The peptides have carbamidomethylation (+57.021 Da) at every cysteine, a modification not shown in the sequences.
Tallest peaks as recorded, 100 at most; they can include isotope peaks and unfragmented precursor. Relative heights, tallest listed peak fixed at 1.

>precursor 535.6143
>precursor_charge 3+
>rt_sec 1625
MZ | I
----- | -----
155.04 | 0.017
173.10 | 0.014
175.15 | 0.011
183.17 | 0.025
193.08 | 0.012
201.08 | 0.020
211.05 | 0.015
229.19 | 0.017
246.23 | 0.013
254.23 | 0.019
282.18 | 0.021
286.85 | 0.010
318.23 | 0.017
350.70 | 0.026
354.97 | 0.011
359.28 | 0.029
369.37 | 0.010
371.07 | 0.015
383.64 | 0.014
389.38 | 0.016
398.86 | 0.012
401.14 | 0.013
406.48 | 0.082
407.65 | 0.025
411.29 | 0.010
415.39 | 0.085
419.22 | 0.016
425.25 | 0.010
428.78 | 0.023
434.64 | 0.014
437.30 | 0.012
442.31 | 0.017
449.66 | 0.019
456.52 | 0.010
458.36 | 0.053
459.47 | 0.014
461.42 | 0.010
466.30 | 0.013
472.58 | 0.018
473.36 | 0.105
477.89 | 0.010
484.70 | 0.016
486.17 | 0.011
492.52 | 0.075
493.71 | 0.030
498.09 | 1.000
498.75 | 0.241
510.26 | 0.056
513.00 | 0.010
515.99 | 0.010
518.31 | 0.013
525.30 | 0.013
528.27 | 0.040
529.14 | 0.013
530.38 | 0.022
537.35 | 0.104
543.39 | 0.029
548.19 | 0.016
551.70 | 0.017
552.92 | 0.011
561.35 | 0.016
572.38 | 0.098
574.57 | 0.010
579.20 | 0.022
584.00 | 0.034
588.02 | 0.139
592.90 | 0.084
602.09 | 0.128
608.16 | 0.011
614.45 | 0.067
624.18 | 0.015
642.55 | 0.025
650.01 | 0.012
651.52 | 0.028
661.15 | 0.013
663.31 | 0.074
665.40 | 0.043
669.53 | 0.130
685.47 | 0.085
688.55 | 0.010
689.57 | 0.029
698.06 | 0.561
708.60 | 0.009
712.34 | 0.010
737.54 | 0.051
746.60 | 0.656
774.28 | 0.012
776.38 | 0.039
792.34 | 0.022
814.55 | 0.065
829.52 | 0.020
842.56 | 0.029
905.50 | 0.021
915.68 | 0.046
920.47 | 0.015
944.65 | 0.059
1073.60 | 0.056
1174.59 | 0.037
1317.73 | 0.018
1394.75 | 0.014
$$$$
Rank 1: IPGYTEDEKVNIAR (secure)
Theoretical neutral mass: 1603.8206 Da; Precursor mass error: +0.3 ppm; Share of listed intensity explained: 59%; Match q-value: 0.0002; Neutral mass: 1603.821 Da; Residues the ladder does not order: I12-R14
Identified fragments: 359.28 = y3; 473.36 = y4; 572.38 = y5; 350.70 = y6++; 829.52 = y7; 415.39 = y7++; 944.65 = y8; 1073.60 = y9; 1174.59 = y10; 588.02 = y10++; 669.53 = y11++; 698.06 = y12++; 746.60 = y13++; 498.09 = y13+++; 776.38 = b7; 905.50 = b8; 406.48 = y7-H2O++; 737.54 = y13-H2O++; 183.17 = a2

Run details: Sample details: run type: fraction series; organism: Candidatus Nanohaloarchaeum antarcticus with Halorubrum lacusprofundi (enrichment co-culture); material: cells (whole cell protein extract); extract: SDS-PAGE gel slice, in-gel trypsin digest; fraction: gel slice 95-175 kDa. The proteins were cleaved with trypsin. The measurements were made on Orbitrap Fusion Lumos. Fragment m/z values are accurate only to about 0.5.